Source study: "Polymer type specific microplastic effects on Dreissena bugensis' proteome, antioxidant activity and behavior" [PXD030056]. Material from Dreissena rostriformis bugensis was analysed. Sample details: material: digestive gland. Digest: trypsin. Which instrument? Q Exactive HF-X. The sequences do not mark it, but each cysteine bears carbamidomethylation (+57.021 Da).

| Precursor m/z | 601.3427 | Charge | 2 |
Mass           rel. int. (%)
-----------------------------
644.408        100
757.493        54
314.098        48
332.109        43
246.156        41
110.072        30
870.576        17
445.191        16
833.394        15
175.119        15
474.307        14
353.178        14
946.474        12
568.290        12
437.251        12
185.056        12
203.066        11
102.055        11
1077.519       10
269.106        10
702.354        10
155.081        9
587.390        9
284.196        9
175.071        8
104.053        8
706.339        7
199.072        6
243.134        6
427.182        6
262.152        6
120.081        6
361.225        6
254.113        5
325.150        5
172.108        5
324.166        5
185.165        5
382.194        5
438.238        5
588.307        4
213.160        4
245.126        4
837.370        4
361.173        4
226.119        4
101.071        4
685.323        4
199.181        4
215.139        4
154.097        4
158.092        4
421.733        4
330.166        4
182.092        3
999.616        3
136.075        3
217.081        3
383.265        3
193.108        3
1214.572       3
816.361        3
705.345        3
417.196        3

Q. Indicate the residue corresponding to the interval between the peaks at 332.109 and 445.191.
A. The residue mass of leucine or isoleucine (L/I) is 113.084, which matches the gap of 113.082.

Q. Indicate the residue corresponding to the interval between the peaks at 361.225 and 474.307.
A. Spacing 113.082 -> leucine or isoleucine (L/I), residue mass 113.084.

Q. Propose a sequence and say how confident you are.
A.
* DSELIGIIVSR, confident

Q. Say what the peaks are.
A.
ion	m/z
y6	644.41
y7	757.49
b3-18	314.10
b3	332.11
y8	870.58
b4	445.19
y1	175.12
y4	474.31
b2-18	185.06
b2	203.07
imm. E	102.06
y5	587.39
internal LIG	284.20
a2	175.07
internal SE-18	199.07
internal EL	243.13
b4-18	427.18
y2	262.15
y3	361.23
internal IV-28	185.17
internal IV	213.16
y2-17	245.13
internal EL-28	215.14
y1-17	158.09
internal SEL	330.17
y9	999.62
internal SE	217.08
internal GIIV	383.27
a4	417.20

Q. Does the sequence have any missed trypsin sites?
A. No.